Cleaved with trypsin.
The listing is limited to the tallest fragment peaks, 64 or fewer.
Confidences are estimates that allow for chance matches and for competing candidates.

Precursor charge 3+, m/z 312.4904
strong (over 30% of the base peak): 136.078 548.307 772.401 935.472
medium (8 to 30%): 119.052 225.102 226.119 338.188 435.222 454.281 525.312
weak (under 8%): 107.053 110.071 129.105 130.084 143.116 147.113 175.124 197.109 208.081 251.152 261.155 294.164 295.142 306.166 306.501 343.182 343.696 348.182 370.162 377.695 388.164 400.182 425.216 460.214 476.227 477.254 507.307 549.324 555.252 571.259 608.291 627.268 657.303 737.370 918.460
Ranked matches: {"YSHLSSNK": 0.99}
Formula: C40H62N12O14 | Precursor mass error: -1.6 ppm | Cleavages seen: 7 of 7
Fragment annotation: y(1) 147.113 | y(2) 261.155 | y(3) 348.182 | y(4) 435.222 | y(5) 548.307 | y(6)^2 343.182 | y(7) 772.401 | b(3) 388.164 | y(1)-NH3 130.084 | y(7)-H2O^2 377.695 | b(6)-H2O 657.303 | internal HL 251.152 | internal SHLS 425.216 | H immonium 110.071 | Y immonium 136.078